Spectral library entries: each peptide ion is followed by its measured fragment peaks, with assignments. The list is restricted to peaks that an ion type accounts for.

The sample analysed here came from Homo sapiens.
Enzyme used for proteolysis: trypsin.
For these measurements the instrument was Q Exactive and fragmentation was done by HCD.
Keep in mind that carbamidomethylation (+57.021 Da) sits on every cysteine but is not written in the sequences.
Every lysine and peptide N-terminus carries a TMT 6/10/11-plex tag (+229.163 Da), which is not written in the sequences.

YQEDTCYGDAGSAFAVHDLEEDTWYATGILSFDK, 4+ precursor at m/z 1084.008
110.072 168 immonium H
120.081 95 immonium F
136.076 651 immonium Y
159.092 883 immonium W
230.171 709 whole tag
336.120 64 int(YGD)
376.276 978 y1
393.236 68 b1
491.303 439 y2
521.294 69 b2
638.372 569 y3
650.335 77 b3
725.404 999 y4
765.361 224 b4
838.489 671 y5
866.411 128 b5
951.574 107 y6
1008.598 213 y7
1026.439 258 b6
1108.973 130 b18 2+
1109.646 92 y8
1189.503 87 b7
1230.043 93 b20 2+
1294.551 66 b21 2+
1352.080 145 b22 2+
1361.548 172 b9
1393.586 191 b23-H2O 2+
1402.598 147 b23 2+
1964.868 62 b16
Assignment confidence: 99%

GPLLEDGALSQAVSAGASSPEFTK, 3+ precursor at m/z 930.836
101.072 191 immonium Q
120.081 156 immonium F
216.098 226 int(SAG)
230.171 917 whole tag
287.135 167 int(SQA)
376.277 812 y1
477.327 231 y2
497.332 185 b3
610.416 252 b4
624.389 284 y3
739.455 167 b5
850.489 773 y5
854.484 260 b6
911.504 286 b7
937.522 335 y6
954.548 141 a8
982.542 999 b8
1024.560 260 y7
1095.624 477 b9
1152.617 308 y9
1182.658 124 b10
1310.702 249 b11
Assignment confidence: 99%

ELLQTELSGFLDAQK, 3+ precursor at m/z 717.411
101.071 127 immonium Q
102.055 202 immonium E
120.081 847 immonium F
177.103 97 int(GF-CO)
183.113 50 int(LS-H2O)
201.124 73 int(LS)
205.098 68 int(GF)
213.087 89 int(TE-H2O)
229.119 76 int(LD)
230.171 410 whole tag
231.098 106 int(TE)
292.130 98 int(SGF)
359.213 209 b1
376.189 49 int(FLD)
376.276 793 y1
444.304 61 a2
472.299 452 b2
486.322 60 y2-H2O
487.309 140 y2-NH3
504.335 560 y2
557.386 56 a3
575.373 797 y3
585.382 795 b3
672.390 52 y4-H2O
673.377 74 y4-NH3
685.446 74 a4
690.399 999 y4
713.441 775 b4
796.477 274 b5-H2O
803.484 392 y5
814.488 349 b5
915.538 116 a6
925.521 121 b6-H2O
943.531 912 b6
950.555 84 y6
1007.575 154 y7
1056.617 199 b7
1094.605 147 y8
1125.646 42 b8-H2O
1143.651 108 b8
1182.660 117 b9-H2O
1200.670 170 b9
Assignment confidence: 99%

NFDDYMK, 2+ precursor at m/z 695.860
120.081 106 immonium F
136.076 192 immonium Y
230.171 999 whole tag
316.219 65 a1
344.214 209 b1
376.277 486 y1
473.264 86 b2-H2O
491.283 64 b2
507.318 103 y2
606.309 175 b3
670.380 238 y3
721.328 311 b4
785.408 122 y4
884.398 105 b5
900.427 60 y5
1015.430 68 b6
Assignment confidence: 99%

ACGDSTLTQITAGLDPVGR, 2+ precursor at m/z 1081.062
169.134 58 int(PV-CO)
175.119 89 y1
197.130 34 int(PV)
230.114 18 int(TQ)
230.171 276 whole tag
232.142 16 y2
273.214 50 a1
301.207 73 b1
410.254 41 y4-H2O
411.238 48 y4-NH3
428.262 999 y4
433.245 39 a2
461.240 51 b2
518.259 18 b3
633.287 238 b4
713.395 33 y7
720.322 45 b5
784.435 16 y8
803.349 14 b6-H2O
821.367 89 b6
885.481 44 y9
906.452 35 a7
934.451 87 b7
998.560 16 y10
1017.484 17 b8-H2O
1035.494 67 b8
1072.059 37 prec-H2O 2+
1145.551 16 b9-H2O
1163.563 84 b9
1227.665 28 y12
1276.641 46 b10
1377.678 32 b11
1448.717 29 b12
1505.736 14 b13
1528.827 73 y15
1733.862 128 b15
1860.914 25 y18
Assignment confidence: 99%

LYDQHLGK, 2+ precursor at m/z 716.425
101.072 23 immonium Q
110.072 249 immonium H
136.077 41 immonium Y
230.171 999 whole tag
315.262 172 a1
343.255 335 b1
376.278 236 y1
433.298 476 y2
478.325 37 a2
506.319 149 b2
545.297 25 y7 2+
546.384 371 y3
621.347 612 b3
683.443 190 y4
707.416 84 prec-H2O 2+
749.404 217 b4
794.470 135 y5-NH3
811.500 211 y5
858.469 104 a5
886.465 238 b5
926.523 101 y6
999.544 118 b6
1056.568 34 b7
1089.580 184 y7
Assignment confidence: 99%